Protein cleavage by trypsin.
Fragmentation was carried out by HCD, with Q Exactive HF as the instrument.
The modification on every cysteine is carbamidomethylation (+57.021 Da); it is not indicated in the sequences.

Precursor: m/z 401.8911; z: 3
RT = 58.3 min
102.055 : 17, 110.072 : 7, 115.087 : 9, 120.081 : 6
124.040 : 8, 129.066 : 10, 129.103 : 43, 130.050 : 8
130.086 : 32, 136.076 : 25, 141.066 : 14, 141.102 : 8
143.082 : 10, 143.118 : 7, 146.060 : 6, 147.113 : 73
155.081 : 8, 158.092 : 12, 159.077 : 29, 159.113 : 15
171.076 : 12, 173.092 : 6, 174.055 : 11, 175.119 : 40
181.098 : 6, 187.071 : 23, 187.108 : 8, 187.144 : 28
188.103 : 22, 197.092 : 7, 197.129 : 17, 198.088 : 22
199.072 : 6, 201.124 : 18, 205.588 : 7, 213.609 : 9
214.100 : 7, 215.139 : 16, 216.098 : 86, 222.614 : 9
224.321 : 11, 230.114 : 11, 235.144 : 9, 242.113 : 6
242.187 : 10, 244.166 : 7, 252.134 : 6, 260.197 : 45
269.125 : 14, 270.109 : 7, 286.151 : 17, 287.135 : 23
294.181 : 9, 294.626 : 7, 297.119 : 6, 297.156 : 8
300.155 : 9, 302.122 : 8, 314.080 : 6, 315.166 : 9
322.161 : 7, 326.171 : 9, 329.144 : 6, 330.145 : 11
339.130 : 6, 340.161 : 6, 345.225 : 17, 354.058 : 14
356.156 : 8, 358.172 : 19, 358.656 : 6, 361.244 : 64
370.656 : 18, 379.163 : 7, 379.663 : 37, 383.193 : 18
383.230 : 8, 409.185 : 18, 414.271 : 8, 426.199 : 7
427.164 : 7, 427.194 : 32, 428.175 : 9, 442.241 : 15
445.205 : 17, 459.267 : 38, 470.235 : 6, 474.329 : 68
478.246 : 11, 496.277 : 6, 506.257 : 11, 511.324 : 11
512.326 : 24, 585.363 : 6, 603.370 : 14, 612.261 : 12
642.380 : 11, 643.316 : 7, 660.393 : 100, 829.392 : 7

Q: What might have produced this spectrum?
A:
  NTAASVGEITLK (confidence 0.99)

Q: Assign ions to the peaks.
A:
102.06 E immonium
115.09 internal-AA-CO
129.10 y1-H2O
130.09 y1-NH3
141.07 internal-AS-H2O
143.08 internal-AA
147.11 y1
155.08 internal-TA-H2O
159.08 internal-AS
159.11 internal-SV-CO
173.09 internal-TA
187.07 internal-GE
187.11 internal-SV
187.14 internal-IT-CO
188.10 a2
197.13 internal-IT-H2O
198.09 b2-H2O
199.07 b2-NH3
215.14 internal-IT
216.10 b2
230.11 internal-AAS
242.19 y2-H2O
260.20 y2
269.13 b3-H2O
270.11 b3-NH3
287.14 b3
300.16 internal-GEI
315.17 internal-ASVG
340.16 b4-H2O
358.17 b4
361.24 y3
427.19 b5-H2O
428.18 b5-NH3
445.21 b5
459.27 y9^2+
474.33 y4
585.36 y5-H2O
603.37 y5
642.38 y6-H2O
660.39 y6

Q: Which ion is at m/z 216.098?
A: The annotation at m/z 216.098 is b2, which stands for the first 2 residues (NT), charge 1+.

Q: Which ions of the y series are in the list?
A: y1, y2, y3, y4, y5, y6 and y9.

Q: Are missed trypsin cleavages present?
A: No missed cleavages.

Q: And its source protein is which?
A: Oxygen-evolving enhancer protein 1-1, chloroplastic (PSBO1, P23321, Arabidopsis thaliana), residues 277 to 288; it is shared, with other genes numbering 5.